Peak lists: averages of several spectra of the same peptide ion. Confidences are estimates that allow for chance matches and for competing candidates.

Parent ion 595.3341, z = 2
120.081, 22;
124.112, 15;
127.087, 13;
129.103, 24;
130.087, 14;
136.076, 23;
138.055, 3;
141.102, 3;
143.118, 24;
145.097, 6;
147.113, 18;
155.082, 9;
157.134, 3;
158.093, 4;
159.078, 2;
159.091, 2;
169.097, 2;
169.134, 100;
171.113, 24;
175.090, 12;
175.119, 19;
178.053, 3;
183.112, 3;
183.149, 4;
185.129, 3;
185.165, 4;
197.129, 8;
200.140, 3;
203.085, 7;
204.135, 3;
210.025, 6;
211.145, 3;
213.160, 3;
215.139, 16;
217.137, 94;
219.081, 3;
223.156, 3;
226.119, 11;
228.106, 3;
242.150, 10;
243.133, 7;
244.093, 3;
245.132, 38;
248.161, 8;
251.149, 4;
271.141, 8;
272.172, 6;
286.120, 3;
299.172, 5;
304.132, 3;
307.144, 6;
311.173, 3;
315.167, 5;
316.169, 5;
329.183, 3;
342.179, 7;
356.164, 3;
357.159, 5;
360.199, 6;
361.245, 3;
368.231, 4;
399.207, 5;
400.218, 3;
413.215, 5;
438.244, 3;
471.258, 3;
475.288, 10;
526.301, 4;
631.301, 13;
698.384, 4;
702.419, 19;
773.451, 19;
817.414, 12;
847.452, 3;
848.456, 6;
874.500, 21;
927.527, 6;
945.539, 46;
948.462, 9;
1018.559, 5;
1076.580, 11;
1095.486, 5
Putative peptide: IMATAAK[Formyl]NITK
Confidence: confident, 99%
Runners-up: nothing close
Molecular formula: C51H92N14O16S; Calculated monoisotopic mass: 1188.6536 Da; Bonds covered: 9 of 10
Peak identities: 129.103 y1-H2O | 130.087 y1-NH3 | 147.113 y1 | 217.137 a2 | 245.132 b2 | 248.161 y2 | 286.120 internal MAT-H2O | 299.172 internal AAK[Formyl] | 304.132 internal MAT | 311.173 internal NIT-H2O | 315.167 internal ATAA | 316.169 b3 | 329.183 internal NIT | 342.179 internal AK[Formyl]N | 361.245 y3 | 399.207 b4-H2O | 400.218 internal TAAK[Formyl] | 413.215 internal AAK[Formyl]N | 475.288 y4 | 702.419 y6 | 773.451 y7 | 874.500 y8 | 927.527 y9-H2O | 945.539 y9 | 1076.580 y10

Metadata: This sample is of Escherichia coli origin. The data were collected using HCD fragmentation.